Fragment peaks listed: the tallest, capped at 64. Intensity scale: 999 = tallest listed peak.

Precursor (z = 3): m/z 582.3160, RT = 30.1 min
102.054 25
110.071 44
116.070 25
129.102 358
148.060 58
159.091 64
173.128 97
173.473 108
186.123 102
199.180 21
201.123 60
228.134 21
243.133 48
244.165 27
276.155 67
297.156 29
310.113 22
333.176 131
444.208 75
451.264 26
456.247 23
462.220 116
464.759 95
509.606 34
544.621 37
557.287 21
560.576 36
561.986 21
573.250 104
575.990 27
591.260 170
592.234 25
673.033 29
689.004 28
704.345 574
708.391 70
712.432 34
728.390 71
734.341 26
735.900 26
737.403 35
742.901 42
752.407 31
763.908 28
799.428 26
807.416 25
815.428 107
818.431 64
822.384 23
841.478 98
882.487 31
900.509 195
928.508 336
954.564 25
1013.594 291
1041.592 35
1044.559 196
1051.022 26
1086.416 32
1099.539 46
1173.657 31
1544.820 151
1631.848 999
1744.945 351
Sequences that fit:
1. LSEDKKNIILEEGKE | 0.99
Modified residues: none; Mass error: +0.4 ppm; Share of listed intensity explained: 68%; Bonds covered: 12 of 14; Organism: Homo sapiens; Order not shown by the fragments: D4-K6
Assignments:
  102.054 Imm-E
  148.060 y1
  173.128 a2
  186.123 GK internal
  201.123 b2
  228.134 NI internal
  243.133 LE internal
  276.155 y2
  333.176 y3
  444.208 y4-18
  456.247 b8-17^2+
  462.220 y4
  464.759 b8^2+
  544.621 y14^3+
  573.250 y5-18
  591.260 y5
  704.345 y6
  708.391 y12^2+
  763.908 y13-18^2+
  807.416 y14-18^2+
  815.428 b7
  900.509 a8
  928.508 b8
  1013.594 a9
  1041.592 b9
  1044.559 y9
  1544.820 y13
  1631.848 y14

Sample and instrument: Sampled organism(s): Homo sapiens. Keep in mind that nobody digested this sample with a protease before measuring it. The instrument used was Orbitrap Fusion.